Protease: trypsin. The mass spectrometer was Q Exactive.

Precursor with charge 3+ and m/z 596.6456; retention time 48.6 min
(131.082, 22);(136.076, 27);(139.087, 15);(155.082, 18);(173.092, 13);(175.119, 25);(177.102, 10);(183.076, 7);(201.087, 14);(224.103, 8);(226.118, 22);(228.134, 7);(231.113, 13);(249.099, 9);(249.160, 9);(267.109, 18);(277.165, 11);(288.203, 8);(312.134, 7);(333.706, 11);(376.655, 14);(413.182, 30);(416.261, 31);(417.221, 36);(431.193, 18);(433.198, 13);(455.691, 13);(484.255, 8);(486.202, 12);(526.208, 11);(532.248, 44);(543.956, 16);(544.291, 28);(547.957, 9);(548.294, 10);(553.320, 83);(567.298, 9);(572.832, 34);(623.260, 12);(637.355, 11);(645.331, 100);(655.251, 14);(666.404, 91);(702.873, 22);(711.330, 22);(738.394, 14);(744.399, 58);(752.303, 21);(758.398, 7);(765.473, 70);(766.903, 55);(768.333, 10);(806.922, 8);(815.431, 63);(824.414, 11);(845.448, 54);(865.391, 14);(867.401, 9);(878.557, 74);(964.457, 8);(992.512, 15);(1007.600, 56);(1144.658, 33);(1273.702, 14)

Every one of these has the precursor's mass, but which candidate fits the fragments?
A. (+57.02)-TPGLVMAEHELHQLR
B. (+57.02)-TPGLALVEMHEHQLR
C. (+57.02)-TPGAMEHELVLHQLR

C. Tally of matched b and y ions: 10 for A, 8 for B and 19 for C.

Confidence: very likely
Labelled peaks: 131.08 a_1 | 155.08 PG internal | 175.12 y_1 | 226.12 PGA internal | 228.13 a_2 | 249.10 EH-H2O internal | 267.11 EH internal | 277.17 y_4^2 | 288.20 y_2 | 333.71 y_5^2 | 416.26 y_3 | 455.69 b_8^2 | 486.20 PGAME internal | 543.96 y_14^3 | 544.29 y_14^3 isotope | 553.32 y_4 | 572.83 y_9^2 | 623.26 PGAMEH internal | 637.36 y_10^2 | 666.40 y_5 | 702.87 y_11^2 | 738.39 y_12^2 | 758.40 y_13-NH3^2 | 765.47 y_6 | 766.90 y_13^2 | 806.92 y_14-NH3^2 | 815.43 y_14^2 | 878.56 y_7 | 1007.60 y_8 | 1144.66 y_9 | 1273.70 y_10